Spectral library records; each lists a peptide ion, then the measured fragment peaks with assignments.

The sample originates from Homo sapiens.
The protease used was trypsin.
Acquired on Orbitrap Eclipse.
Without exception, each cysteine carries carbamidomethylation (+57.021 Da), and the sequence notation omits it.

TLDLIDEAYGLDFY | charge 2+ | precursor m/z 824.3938
```text
[104.267:6],
[111.662:6],
[120.080:69] (F immonium),
[133.085:6],
[136.075:21] (Y immonium),
[143.117:6],
[161.782:6],
[169.133:17],
[171.113:9],
[182.081:21] (y1),
[187.144:10] (a2),
[188.070:7],
[197.129:11] (b2-18),
[200.139:17],
[210.026:7],
[215.139:10] (b2),
[217.134:27],
[228.135:11],
[229.117:8],
[235.107:20],
[245.128:39],
[263.102:13],
[277.119:6],
[286.140:12] (int(GLD)),
[312.159:7] (b3-18),
[329.151:26] (y2),
[330.165:20] (b3),
[374.172:44],
[375.204:11],
[443.253:17] (b4),
[449.204:10] (int(YGLD)),
[469.731:8],
[471.225:14],
[483.720:8],
[532.249:10],
[556.237:8],
[688.337:7],
[720.325:7],
[740.347:8],
[800.406:8] (b7),
[803.378:8],
[867.373:9],
[871.441:11] (b8),
[916.454:9],
[938.438:12],
[966.445:27],
[987.518:20],
[1015.525:27],
[1051.527:28],
[1073.531:7] (b10-18),
[1079.523:100],
[1134.567:15],
[1139.556:7],
[1162.547:10],
[1247.645:13],
[1323.651:11],
[1360.659:11],
[1388.678:19],
[1452.684:24],
[1474.689:8]
```
Assignment confidence: high, 99%

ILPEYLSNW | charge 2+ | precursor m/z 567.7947
```text
[86.096:45] (L/I immonium),
[87.050:6],
[89.059:19],
[89.455:6],
[120.080:16],
[129.024:6],
[133.085:35],
[136.076:12] (Y immonium),
[155.147:6],
[159.091:43] (W immonium),
[174.132:6],
[177.112:8],
[181.513:41],
[188.070:56],
[199.108:13] (int(PE-28)),
[199.163:7],
[199.179:100] (a2),
[201.123:7] (int(LS)),
[202.081:14] (int(SN)),
[205.096:57] (y1),
[227.102:41] (int(PE)),
[227.174:70] (b2),
[249.160:6],
[302.113:15] (y2-17),
[319.139:17] (y2),
[350.149:10],
[362.169:9],
[371.135:22],
[389.144:17] (y3-17),
[390.165:78] (int(PEY)),
[391.163:13],
[406.170:9] (y3),
[437.189:8],
[446.197:48],
[475.255:18],
[503.248:53] (int(LPEY)),
[572.273:11],
[590.280:13] (int(PEYLS)),
[616.336:19] (b5),
[665.292:10] (y5-17),
[687.296:12],
[704.323:17] (int(PEYLSN)),
[705.317:13],
[729.417:9] (b6),
[817.410:7],
[847.395:11],
[891.398:13] (y7-17),
[892.389:9],
[908.417:24] (y7)
```
Assignment confidence: high, 99%